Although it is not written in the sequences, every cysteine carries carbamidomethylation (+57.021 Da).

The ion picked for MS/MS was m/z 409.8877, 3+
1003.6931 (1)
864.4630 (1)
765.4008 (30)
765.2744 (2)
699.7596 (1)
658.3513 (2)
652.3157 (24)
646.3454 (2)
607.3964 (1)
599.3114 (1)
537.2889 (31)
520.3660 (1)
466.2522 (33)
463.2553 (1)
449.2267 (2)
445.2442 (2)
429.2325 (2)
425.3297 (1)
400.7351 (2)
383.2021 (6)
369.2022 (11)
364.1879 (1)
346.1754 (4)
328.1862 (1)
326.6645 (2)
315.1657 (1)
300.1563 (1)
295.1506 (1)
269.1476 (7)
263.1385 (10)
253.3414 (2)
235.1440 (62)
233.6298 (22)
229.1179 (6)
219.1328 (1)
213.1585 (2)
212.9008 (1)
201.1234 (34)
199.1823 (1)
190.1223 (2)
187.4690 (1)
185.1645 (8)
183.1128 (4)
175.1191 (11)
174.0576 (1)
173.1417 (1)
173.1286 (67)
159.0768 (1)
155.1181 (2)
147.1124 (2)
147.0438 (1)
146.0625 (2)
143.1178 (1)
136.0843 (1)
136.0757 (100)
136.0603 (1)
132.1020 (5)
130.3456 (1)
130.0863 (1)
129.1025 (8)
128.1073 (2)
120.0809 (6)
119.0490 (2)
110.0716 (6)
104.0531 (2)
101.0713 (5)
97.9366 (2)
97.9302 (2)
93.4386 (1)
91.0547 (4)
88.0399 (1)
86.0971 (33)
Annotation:
y1	175.1191
y3	369.2022
y4	466.2522
y4++	233.6298
y5	537.2889
y5++	269.1476
y6	652.3157
y6++	326.6645
y7	765.4008
y7++	383.2021
y8	864.4630
b2	263.1385
b3	364.1879
b4	463.2553
y2-NH3	295.1506
y4-NH3	449.2267
b3-H2O	346.1754
b4-H2O	445.2442
a2	235.1440
int VT-CO	173.1286
int VT-H2O	183.1128
int VI-CO	185.1645
int VT	201.1234
int VI	213.1585
int ID	229.1179
int IDA	300.1563
int VID	328.1862
int TVID	429.2325
imm L/I	86.0971
imm D	88.0399
imm H	110.0716
imm Y	136.0757
Best hit: YVTVIDAPGHR 0.99
Modifications: none; Theoretical neutral mass: 1226.6408 Da; Mass error: +0.4 ppm; Matched intensity: 87%; Backbone bonds with an ion: 8 of 10; Observed mass: 1226.641 Da; Termini: one end was not made by the enzyme

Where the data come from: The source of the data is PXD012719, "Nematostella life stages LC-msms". Sampled organism(s): Nematostella vectensis. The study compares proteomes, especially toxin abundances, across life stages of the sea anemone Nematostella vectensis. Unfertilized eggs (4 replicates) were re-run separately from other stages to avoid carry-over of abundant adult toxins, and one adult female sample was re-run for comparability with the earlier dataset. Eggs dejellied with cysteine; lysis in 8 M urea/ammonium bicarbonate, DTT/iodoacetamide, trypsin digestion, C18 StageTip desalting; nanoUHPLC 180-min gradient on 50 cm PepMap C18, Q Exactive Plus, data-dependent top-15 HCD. The proteins had been digested by trypsin. Ions fragmented via HCD.